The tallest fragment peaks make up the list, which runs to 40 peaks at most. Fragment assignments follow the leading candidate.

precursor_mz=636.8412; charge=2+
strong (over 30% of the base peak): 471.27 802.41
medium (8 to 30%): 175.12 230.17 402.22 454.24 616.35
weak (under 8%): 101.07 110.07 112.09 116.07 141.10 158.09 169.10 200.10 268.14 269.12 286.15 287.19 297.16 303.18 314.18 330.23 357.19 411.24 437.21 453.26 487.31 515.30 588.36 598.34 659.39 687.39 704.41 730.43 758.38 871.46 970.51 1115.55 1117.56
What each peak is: 175.12 [y(1) +R], 303.18 [y(2) +Q], 471.27 [y(4) +PA], 758.38 [y(7) +TAD], 871.46 [y(8) +L], 287.19 [b(1) +[TMT6plex]-G], 402.22 [b(2) +D], 515.30 [b(3) +L], 616.35 [b(4) +T], 687.39 [b(5) +A], 802.41 [b(6) +D], 970.51 [b(8) +PA], 158.09 [y(1)-NH3], 286.15 [y(2)-NH3], 357.19 [y(3)-NH3], 453.26 [y(4)-H2O], 454.24 [y(4)-NH3], 598.34 [b(4)-H2O], 487.31 [a(3)], 588.36 [a(4)], 659.39 [a(5)], 141.10 [int. PA-CO], 169.10 [int. PA], 200.10 [int. AQ], 297.16 [int. PAQ], 101.07 [immonium Q], 112.09 [immonium R-NH3], 230.17 [whole tag]
Peptide matches:
1) [TMT6plex]-GDLTADPAQR [99%]
Mods: a TMT 6/10/11-plex tag on the N-terminus; Elemental formula: C50[13C]4H90N15[15N]O19; Calculated monoisotopic mass: 1271.6673 Da; Matched intensity: 91%; Bonds covered: 8 of 9; From protein: Guided entry of tail-anchored proteins factor CAMLG (Camlg, P49070); Residues: 135-144; Order not fixed by the main ion series: P7-A8

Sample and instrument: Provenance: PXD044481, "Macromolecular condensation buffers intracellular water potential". Sample species: Mus musculus. The sample: material: primary lung fibroblasts; tmt channels: control, hypoosmotic, hyperosmotic, low temperature, high temperature (duplicates) mixed in one run. The digest was prepared with trypsin. Instrument used: Q Exactive. Fragmentation used: HCD.